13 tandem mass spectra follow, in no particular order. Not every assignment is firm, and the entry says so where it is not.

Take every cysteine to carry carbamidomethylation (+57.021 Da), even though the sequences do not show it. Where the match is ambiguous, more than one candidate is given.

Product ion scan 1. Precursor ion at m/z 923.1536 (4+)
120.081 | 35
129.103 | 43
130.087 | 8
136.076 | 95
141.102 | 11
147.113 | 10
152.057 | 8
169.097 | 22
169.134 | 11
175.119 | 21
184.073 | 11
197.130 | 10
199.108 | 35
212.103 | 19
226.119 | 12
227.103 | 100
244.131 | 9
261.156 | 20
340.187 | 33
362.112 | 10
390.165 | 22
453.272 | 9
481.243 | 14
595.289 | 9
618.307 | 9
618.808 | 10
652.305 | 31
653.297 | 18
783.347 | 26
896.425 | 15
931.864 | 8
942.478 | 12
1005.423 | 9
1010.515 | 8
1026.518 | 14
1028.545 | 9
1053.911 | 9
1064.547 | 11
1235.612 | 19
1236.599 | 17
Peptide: unidentified

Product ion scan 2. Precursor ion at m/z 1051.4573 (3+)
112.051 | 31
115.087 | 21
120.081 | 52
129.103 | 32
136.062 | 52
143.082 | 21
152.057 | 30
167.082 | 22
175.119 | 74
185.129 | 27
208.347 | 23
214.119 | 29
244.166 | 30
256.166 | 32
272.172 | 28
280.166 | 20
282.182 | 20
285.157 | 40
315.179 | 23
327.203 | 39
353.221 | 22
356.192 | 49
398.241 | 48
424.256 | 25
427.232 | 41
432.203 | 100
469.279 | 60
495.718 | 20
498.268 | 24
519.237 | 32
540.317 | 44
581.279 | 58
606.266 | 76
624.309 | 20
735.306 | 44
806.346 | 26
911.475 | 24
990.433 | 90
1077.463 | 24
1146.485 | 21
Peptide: unidentified

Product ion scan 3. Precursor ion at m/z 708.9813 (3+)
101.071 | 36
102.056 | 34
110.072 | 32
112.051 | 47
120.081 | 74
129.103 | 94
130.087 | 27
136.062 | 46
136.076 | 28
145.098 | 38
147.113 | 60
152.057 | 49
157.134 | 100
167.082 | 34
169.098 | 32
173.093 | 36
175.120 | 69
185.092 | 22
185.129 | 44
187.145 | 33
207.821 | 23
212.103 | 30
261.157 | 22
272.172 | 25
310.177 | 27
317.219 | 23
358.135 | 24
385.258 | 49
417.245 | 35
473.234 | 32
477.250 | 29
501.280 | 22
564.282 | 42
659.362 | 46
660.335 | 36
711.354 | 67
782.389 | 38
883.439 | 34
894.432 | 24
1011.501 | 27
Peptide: unidentified

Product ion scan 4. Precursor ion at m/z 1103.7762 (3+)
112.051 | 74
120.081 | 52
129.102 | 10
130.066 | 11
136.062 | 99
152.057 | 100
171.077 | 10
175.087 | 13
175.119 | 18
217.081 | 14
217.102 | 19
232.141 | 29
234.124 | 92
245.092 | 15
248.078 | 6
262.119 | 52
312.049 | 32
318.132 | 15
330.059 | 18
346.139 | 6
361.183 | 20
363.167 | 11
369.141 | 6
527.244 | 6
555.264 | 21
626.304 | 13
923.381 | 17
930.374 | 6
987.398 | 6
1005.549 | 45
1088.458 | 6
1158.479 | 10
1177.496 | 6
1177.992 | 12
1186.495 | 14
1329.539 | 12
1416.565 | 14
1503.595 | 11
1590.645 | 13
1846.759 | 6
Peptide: unassigned

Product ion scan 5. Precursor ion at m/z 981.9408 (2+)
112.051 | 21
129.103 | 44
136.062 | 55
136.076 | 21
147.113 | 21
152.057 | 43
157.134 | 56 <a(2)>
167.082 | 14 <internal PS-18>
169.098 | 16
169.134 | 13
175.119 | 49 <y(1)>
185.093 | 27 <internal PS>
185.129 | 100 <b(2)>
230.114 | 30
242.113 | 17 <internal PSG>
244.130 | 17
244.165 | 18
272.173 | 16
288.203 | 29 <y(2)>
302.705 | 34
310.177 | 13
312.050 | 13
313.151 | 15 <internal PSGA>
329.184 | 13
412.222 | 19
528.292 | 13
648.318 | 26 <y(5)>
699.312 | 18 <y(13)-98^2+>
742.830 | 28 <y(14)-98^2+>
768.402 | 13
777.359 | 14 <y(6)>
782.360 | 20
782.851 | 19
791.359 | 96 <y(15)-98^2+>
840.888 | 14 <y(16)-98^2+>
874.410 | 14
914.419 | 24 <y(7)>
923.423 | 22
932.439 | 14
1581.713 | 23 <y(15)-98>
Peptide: AIVPSGAS(+79.97)TGQHEACELR
ID confidence: tentative
Runners-up: AIVPSGAST(+79.97)GQHEACELR (speculative); AIVPS(+79.97)GASTGQHEACELR (speculative)
These differ only in where the modification sits.

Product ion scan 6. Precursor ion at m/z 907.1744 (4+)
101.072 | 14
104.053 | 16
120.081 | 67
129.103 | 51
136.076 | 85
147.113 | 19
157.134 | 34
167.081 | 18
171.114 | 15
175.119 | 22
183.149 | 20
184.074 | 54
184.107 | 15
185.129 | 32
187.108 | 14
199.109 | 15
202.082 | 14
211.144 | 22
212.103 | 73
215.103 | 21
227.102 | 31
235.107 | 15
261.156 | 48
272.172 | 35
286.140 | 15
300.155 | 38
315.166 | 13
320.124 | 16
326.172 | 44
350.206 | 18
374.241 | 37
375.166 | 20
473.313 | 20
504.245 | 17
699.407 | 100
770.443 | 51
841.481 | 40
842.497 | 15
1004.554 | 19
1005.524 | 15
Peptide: unidentified

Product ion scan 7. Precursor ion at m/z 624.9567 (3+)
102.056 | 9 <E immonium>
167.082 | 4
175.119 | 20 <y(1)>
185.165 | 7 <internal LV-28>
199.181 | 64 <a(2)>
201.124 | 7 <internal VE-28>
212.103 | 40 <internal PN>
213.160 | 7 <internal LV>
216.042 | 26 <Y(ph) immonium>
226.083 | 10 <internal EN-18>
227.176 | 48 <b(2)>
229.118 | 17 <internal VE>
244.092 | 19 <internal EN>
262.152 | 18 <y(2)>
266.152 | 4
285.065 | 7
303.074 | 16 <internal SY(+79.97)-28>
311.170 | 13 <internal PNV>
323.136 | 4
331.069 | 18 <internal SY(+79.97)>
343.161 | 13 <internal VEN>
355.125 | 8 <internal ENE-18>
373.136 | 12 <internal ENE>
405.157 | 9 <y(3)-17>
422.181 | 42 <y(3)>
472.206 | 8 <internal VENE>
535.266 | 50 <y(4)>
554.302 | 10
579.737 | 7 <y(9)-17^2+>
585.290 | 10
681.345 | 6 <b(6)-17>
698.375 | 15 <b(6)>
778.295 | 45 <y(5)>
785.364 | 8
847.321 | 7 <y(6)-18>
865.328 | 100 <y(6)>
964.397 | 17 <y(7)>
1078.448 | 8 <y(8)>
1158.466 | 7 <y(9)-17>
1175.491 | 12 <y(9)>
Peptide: ILVENEPNVSY(+79.97)ICSR
ID confidence: firm
Modified residues: phosphorylation on Y11
Cleavages seen: 10 of 14
Order not shown by the fragments: V3-E6

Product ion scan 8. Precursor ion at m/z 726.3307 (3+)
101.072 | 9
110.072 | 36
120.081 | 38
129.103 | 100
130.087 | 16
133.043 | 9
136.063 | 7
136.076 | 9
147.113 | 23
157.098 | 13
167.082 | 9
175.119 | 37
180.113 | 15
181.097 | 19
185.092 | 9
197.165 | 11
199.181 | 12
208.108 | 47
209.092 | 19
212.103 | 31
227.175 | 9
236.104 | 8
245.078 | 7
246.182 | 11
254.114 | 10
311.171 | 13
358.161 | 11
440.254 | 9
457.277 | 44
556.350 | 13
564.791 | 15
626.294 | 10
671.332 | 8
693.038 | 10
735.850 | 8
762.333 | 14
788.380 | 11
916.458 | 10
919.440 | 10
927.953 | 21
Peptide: unidentified

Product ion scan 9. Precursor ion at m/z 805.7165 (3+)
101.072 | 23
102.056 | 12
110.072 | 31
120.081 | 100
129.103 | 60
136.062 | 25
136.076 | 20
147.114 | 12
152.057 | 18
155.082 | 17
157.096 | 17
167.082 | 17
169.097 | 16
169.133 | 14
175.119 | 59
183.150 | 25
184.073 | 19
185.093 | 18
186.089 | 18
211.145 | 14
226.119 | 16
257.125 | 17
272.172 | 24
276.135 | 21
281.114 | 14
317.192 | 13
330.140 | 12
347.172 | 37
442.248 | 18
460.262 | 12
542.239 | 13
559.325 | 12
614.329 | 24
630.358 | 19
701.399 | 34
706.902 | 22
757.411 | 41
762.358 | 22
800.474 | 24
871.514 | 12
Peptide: unidentified

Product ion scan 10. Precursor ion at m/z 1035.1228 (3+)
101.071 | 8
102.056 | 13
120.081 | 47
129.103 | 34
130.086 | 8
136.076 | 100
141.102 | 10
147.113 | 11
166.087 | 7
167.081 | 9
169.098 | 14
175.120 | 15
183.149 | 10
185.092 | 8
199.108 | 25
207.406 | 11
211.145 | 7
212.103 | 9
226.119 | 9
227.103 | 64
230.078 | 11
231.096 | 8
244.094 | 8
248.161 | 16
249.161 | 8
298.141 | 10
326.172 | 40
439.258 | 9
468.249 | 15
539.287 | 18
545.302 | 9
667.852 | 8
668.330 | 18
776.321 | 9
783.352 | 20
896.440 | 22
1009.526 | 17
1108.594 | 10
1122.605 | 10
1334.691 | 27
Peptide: unassigned

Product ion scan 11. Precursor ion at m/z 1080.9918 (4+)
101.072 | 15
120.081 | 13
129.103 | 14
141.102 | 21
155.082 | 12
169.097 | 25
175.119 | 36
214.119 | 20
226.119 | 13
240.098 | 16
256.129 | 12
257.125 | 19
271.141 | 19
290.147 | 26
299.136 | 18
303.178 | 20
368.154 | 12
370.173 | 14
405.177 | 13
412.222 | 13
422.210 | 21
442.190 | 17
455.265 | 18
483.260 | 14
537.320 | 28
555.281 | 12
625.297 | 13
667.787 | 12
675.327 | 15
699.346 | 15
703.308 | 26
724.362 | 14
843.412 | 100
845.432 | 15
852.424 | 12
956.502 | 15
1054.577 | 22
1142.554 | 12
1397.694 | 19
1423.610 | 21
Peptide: unassigned

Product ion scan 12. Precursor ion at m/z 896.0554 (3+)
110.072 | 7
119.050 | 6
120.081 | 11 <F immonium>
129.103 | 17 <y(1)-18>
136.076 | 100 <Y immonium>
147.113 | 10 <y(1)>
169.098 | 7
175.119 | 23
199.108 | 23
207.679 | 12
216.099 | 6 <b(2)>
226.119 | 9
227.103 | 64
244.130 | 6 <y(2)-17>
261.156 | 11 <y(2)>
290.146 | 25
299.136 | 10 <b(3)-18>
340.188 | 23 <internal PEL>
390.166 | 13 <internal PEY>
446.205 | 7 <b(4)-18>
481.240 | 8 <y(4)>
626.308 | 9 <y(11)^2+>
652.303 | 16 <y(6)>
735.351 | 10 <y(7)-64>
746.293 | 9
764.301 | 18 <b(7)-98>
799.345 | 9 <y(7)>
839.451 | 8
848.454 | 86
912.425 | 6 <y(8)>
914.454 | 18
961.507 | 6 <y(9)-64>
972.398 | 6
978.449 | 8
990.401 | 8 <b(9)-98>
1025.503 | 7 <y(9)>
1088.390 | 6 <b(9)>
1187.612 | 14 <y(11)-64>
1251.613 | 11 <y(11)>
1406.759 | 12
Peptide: TNTFCGT(+79.97)PEYLAPELLM(+15.99)GNGYNK
ID confidence: fair
Runners-up: TNT(+79.97)FCGTPEYLAPELLM(+15.99)GNGYNK (speculative); T(+79.97)NTFCGTPEYLAPELLM(+15.99)GNGYNK (speculative)
These differ only in where the modification sits.

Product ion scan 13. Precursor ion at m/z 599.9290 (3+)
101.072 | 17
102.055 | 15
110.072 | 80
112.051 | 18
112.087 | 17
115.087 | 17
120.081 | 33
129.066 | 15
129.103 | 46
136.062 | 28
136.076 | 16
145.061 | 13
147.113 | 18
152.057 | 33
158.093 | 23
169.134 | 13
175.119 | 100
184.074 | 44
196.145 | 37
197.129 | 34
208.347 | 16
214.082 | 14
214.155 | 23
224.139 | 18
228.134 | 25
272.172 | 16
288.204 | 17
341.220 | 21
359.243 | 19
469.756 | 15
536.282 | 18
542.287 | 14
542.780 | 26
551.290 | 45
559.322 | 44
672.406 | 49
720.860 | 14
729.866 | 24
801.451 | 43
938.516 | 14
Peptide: none found

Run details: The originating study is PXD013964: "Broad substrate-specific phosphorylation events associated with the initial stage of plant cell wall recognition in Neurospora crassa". Organism: Neurospora crassa. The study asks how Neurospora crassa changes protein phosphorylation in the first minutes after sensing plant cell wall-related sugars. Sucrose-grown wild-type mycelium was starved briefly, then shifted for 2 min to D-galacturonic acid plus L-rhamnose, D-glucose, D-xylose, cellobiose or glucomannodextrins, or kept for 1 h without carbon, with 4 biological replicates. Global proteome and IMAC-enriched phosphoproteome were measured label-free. The mass spectrometer used for acquisition was Q Exactive.